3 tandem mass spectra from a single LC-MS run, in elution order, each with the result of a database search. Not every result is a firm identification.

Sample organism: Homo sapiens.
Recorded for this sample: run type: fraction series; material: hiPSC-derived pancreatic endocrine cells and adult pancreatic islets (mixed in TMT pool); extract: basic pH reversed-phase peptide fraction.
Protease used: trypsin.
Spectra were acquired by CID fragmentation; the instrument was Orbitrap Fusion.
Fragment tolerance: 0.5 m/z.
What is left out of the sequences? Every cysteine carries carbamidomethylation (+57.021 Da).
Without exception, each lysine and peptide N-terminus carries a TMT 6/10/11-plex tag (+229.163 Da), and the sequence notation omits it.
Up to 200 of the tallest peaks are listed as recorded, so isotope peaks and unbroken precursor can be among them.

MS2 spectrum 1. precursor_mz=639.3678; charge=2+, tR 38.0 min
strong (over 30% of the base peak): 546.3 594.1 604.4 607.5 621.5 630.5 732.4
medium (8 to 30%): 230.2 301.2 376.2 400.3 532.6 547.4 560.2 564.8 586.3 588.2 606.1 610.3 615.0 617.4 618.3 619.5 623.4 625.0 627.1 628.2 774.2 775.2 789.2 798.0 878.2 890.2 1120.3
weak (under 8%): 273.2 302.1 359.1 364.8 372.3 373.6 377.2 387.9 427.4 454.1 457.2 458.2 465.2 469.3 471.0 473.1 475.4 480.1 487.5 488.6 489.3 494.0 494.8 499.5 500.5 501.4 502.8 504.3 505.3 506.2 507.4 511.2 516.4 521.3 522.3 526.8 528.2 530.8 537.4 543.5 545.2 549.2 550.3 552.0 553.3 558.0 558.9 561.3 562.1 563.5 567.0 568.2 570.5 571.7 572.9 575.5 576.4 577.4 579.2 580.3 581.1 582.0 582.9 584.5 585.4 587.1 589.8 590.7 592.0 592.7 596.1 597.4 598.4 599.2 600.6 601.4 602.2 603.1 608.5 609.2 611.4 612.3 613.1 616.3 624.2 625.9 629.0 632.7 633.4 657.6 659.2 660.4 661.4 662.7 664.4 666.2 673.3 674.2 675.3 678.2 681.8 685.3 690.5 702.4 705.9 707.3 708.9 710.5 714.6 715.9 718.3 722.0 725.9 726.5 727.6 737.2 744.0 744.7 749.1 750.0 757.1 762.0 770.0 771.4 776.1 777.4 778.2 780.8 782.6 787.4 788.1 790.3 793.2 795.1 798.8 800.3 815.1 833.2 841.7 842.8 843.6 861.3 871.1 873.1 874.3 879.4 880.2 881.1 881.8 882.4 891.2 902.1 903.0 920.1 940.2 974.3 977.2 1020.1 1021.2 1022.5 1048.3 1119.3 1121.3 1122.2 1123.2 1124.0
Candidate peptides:
#1 AVCGN[Deamidated]GIK (99%)
Precursor error: -0.4 ppm
Explained intensity: 30%
Backbone bonds with an ion: 7 of 7
Species: Homo sapiens
Measured neutral mass: 1276.721 Da
What each peak is: y1 +K 376.2, y3 +GI 546.3, y4 +N[Deamidated] 661.4, y6 +CG 878.2, b1 +A 301.2, b2 +V 400.3, b3 +C 560.2, b4 +G 617.4, b5 +N[Deamidated] 732.4, b6 +G 789.2, b6-H2O 771.4, a1 273.2, a2 372.3, prec-H2O^2+ 630.5, y1 13C 377.2, y3 13C 547.4, b6 13C 790.3, y6 13C 879.4

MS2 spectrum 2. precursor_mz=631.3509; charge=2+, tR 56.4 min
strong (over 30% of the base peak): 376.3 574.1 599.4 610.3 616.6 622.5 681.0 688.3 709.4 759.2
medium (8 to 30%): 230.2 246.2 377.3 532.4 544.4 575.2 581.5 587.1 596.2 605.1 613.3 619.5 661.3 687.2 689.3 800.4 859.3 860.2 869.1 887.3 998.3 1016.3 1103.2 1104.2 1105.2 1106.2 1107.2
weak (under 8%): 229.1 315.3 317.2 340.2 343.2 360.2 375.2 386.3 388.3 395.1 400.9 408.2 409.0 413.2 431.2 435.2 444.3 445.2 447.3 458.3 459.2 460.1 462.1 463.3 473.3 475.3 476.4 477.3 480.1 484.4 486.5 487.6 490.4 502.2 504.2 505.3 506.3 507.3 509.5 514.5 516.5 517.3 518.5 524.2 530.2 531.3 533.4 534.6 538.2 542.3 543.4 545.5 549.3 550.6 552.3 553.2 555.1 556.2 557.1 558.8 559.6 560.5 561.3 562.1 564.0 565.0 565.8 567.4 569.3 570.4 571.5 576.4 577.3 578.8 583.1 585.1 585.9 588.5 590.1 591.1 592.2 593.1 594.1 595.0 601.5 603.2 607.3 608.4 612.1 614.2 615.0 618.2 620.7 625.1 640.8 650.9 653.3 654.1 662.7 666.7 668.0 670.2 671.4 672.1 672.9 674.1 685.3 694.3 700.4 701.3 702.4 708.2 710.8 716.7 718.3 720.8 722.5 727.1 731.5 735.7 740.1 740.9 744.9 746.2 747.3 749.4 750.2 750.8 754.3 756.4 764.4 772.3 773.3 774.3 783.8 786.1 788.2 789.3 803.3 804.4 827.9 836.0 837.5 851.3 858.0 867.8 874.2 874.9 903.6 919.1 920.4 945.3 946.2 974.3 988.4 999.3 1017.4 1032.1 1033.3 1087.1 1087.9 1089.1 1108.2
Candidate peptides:
#1 SAADLISQ[Deamidated]AR (99%)
Precursor error: -0.3 ppm
Explained intensity: 21%
Backbone bonds with an ion: 6 of 9
Species: Homo sapiens
Measured neutral mass: 1260.687 Da
What each peak is: y2 +AR 246.2, y4 +SQ[Deamidated] 462.1, y6 +LI 688.3, y7 +D 803.3, b3 +SAA 459.2, b4 +D 574.1, b5 +L 687.2, b6 +I 800.4, b7 +S 887.3, b8 +Q[Deamidated] 1016.3, b4-H2O 556.2, a3 431.2, prec-H2O^2+ 622.5, b3 13C 460.1, y6 13C 689.3, y7 13C 804.4, b8 13C 1017.4

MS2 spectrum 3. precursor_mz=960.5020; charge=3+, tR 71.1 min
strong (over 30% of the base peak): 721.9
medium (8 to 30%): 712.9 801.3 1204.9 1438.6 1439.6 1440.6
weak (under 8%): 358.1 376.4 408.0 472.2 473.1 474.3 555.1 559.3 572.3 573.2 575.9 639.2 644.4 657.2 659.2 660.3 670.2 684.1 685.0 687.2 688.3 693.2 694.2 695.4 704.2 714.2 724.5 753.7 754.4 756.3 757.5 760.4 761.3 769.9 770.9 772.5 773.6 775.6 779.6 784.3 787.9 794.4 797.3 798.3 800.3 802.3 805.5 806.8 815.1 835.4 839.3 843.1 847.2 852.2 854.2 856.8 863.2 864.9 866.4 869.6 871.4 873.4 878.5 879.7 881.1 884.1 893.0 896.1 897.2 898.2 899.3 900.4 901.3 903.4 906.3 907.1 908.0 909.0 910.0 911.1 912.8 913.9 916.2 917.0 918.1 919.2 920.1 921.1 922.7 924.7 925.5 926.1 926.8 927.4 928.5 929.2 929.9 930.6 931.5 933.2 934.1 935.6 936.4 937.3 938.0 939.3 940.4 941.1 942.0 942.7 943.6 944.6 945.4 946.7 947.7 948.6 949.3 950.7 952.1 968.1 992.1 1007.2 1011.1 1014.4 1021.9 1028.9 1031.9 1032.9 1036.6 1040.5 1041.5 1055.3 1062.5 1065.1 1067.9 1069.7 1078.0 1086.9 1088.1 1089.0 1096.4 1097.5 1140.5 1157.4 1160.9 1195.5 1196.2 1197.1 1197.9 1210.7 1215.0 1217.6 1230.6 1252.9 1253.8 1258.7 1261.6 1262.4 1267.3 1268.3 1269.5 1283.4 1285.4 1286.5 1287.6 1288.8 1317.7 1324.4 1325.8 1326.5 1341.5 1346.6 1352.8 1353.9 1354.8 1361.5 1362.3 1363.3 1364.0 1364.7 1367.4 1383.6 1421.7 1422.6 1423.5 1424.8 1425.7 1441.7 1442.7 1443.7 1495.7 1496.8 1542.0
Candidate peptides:
#1 QNSQLPAQVQN[Deamidated]GPSQEELEIQRR (80%)
#2 QNSQLPAQVQ[Deamidated]NGPSQEELEIQRR (5%)
#3 QNSQLPAQ[Deamidated]VQNGPSQEELEIQRR (5%)
These differ only in where the modification sits.
Species: Homo sapiens
Measured neutral mass: 2878.484 Da
What each peak is (top candidate): y18^2+ 1040.5, y19^2+ +L 1097.5, y21^2+ +SQ 1204.9, y22^2+ +N 1261.6, b4 687.2, b5 +L 800.3, b11 1438.6, y13-H2O^2+ 769.9